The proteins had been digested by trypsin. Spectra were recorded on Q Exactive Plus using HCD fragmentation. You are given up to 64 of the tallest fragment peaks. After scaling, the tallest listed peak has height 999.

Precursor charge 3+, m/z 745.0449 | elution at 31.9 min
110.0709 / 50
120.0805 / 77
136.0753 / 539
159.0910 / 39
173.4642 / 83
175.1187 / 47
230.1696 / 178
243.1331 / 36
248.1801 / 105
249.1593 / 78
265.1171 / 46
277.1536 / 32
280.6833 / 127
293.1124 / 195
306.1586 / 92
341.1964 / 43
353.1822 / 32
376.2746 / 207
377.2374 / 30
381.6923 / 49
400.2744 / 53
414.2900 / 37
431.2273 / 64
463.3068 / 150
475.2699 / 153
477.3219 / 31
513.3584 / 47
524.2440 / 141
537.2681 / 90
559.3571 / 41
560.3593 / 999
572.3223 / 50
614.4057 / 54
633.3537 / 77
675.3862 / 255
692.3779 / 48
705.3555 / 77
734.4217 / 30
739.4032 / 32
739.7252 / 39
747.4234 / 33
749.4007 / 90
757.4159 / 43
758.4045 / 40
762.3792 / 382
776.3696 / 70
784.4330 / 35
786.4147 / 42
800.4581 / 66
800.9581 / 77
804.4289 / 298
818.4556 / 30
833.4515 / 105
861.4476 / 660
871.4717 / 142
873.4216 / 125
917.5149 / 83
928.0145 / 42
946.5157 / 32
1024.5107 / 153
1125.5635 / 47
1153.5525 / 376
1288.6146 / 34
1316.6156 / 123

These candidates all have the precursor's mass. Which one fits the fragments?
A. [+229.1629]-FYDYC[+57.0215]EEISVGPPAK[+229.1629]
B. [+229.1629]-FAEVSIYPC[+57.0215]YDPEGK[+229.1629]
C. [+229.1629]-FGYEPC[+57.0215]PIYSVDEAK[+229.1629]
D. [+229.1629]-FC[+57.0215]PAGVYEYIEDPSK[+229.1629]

Answer: D, [+229.1629]-FC[+57.0215]PAGVYEYIEDPSK[+229.1629]. b and y ions that find a matching peak: 2 for A, 2 for B, 2 for C and 15 for D.

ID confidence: very high
What each peak is: 120.0805: imm(F), 136.0753: imm(Y), 230.1696: intact tag, 243.1331: int(IE), 249.1593: int(YI-CO), 265.1171: int(YE-CO), 277.1536: int(YI), 280.6833: y3++, 293.1124: int(YE), 376.2746: y1, 377.2374: b1, 463.3068: y2, 537.2681: b2, 560.3593: y3, 675.3862: y4, 705.3555: b4, 762.3792: b5, 786.4147: y5-H2O, 804.4289: y5, 833.4515: a6, 861.4476: b6, 917.5149: y6, 1024.5107: b7, 1125.5635: a8, 1153.5525: b8, 1288.6146: a9, 1316.6156: b9